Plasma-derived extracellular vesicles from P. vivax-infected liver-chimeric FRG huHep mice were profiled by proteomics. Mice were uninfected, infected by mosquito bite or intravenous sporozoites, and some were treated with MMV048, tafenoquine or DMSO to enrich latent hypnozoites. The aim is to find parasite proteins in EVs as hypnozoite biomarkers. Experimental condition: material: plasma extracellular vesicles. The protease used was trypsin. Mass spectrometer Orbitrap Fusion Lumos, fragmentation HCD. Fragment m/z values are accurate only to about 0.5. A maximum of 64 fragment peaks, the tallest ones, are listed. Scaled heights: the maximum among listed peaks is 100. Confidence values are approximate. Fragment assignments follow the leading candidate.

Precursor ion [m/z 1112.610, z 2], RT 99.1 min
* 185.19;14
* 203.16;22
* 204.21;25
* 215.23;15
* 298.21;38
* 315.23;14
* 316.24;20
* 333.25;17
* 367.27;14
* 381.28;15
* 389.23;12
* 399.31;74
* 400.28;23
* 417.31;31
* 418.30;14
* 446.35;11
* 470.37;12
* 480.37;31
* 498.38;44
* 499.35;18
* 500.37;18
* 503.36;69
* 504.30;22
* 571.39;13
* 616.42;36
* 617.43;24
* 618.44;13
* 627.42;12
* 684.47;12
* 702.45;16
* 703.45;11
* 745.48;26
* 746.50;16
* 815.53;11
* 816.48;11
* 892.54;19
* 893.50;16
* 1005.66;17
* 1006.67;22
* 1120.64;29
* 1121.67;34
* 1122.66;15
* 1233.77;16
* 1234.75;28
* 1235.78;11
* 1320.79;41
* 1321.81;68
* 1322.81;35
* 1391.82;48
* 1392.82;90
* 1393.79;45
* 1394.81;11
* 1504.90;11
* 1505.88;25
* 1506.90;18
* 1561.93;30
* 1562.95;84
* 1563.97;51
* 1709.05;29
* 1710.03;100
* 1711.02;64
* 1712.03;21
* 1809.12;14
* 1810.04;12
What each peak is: y2 at 204.21; y3 at 333.25; y4 at 446.35; y5 at 503.36; y6 at 616.42; y7 at 745.48; y8 at 892.54; y9 at 1005.66; y10 at 1120.64; y11 at 1233.77; y12 at 1320.79; y13 at 1391.82; y14 at 1504.90; y15 at 1561.93; y16 at 1709.05; b2 at 203.16; b3 at 316.24; b4 at 417.31; y3-H2O at 315.23; b2-H2O at 185.19; b3-H2O at 298.21; b4-H2O at 399.31; b5-H2O at 498.38; b7-H2O at 702.45; b8-H2O at 815.53; a4 at 389.23; b4-H2O M+1 at 400.28; b5-H2O M+1 at 499.35; y5 M+1 at 504.30
Proposed peptides: {"TTLTVFGLASLDLFEIGLEGK": "almost certain"}
Mods: none; Chemical formula: C103H166N22O32; Intensity explained: 44%; Cleavages seen: 18 of 20; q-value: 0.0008; Measured neutral mass: 2223.205 Da; Order not shown by the fragments: G20-K21